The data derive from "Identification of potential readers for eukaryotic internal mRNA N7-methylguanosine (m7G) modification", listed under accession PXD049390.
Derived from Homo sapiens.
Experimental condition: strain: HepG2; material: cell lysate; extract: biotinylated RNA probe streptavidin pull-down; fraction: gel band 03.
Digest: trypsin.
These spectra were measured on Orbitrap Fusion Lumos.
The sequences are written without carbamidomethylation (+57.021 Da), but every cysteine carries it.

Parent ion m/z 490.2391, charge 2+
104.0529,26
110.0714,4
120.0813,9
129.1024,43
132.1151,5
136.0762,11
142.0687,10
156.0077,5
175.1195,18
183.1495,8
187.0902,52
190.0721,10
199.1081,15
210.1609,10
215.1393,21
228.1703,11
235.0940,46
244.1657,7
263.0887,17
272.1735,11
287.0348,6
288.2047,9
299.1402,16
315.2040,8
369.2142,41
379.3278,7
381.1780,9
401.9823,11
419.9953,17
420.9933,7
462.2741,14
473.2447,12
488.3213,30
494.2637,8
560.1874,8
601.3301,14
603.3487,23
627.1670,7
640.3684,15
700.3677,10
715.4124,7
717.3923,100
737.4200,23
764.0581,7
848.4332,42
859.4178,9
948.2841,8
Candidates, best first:
1) MMNDSILR: firm, 99%
PTMs: none
Calculated mass: 978.4627 Da
Mass error: +1.0 ppm
Explained intensity: 40%
Backbone bonds with an ion: 6 of 7
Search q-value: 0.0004
Measured neutral mass: 978.464 Da
Identified fragments: immonium M (104.0529); y1 (175.1195); a2 (235.0940); b2 (263.0887); y2 (288.2047); y4 (488.3213); y5 (603.3487); y6-NH3 (700.3677); y6 (717.3923); y7 (848.4332)